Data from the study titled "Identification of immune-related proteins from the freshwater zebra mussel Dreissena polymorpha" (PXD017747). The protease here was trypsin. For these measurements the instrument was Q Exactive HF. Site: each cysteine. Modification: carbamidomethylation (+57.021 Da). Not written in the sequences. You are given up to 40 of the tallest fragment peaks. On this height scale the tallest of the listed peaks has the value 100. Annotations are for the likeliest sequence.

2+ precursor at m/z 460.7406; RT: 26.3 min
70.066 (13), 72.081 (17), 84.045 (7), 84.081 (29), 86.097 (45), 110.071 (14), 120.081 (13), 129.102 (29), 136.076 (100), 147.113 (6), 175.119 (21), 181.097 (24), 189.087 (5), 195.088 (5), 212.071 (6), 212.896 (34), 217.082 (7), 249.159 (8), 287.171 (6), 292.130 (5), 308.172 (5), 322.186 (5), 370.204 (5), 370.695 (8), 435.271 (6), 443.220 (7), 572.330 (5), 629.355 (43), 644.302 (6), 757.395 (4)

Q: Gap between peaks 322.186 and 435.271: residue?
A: The residue matching the gap of 113.085 is leucine or isoleucine (L/I), residue mass 113.084.

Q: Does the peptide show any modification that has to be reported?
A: The answer is no.

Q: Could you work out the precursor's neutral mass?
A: 919.467 Da, from (m/z − 1.00728) × 2.

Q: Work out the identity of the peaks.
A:
175.119: y1
322.186: y2
435.271: y3
572.330: y4
629.355: y5
292.130: b2
370.695: y6-NH3 2+
195.088: int. GH
308.172: int. GHL
84.045: immonium Q-NH3
86.097: immonium L/I
110.071: immonium H
120.081: immonium F
136.076: immonium Y

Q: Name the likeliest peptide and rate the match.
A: YQGHLFR (99%)

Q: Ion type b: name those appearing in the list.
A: b2.

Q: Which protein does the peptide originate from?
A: Homogentisate 1,2-dioxygenase (DPMN_052066, A0A9D4CKA8), residues 173 to 179.

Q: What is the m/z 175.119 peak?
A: What appears at m/z 175.119 is y1, namely the last residue (R), charge 1+.

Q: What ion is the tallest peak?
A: The signal at m/z 136.076 is annotated immonium Y: the immonium ion of tyrosine.